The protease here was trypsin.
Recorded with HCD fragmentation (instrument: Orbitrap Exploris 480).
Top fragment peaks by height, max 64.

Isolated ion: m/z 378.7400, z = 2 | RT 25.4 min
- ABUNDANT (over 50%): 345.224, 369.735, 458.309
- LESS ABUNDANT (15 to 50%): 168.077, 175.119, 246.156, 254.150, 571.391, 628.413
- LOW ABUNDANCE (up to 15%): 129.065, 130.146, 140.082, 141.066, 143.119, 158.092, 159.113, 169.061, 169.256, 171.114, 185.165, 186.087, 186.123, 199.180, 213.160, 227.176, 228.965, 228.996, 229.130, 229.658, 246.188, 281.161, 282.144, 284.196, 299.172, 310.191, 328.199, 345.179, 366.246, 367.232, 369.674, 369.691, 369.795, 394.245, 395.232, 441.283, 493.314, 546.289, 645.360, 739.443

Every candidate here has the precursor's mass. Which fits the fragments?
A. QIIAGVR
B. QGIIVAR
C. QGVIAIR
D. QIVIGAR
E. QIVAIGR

Candidate B. Number of matched b and y ions: 2 for A, 9 for B, 4 for C, 3 for D and 3 for E.

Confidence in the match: secure, 99%
Peaks accounted for:
internal-GI-CO: 143.119
a_2: 158.092
b_2-H2O: 168.077
b_2-NH3: 169.061
internal-GI: 171.114
y_1: 175.119
internal-IV-CO: 185.165
b_2: 186.087
internal-II-CO: 199.180
internal-IV: 213.160
internal-II: 227.176
y_2-NH3: 229.130
y_4^2: 229.658
y_2: 246.156
b_3-H2O: 281.161
b_3-NH3: 282.144
internal-GII: 284.196
b_3: 299.172
y_3-NH3: 328.199
y_3: 345.224
p-H2O^2: 369.735
b_4-H2O: 394.245
b_4-NH3: 395.232
y_4-NH3: 441.283
y_4: 458.309
b_5-H2O: 493.314
y_5: 571.391
y_6: 628.413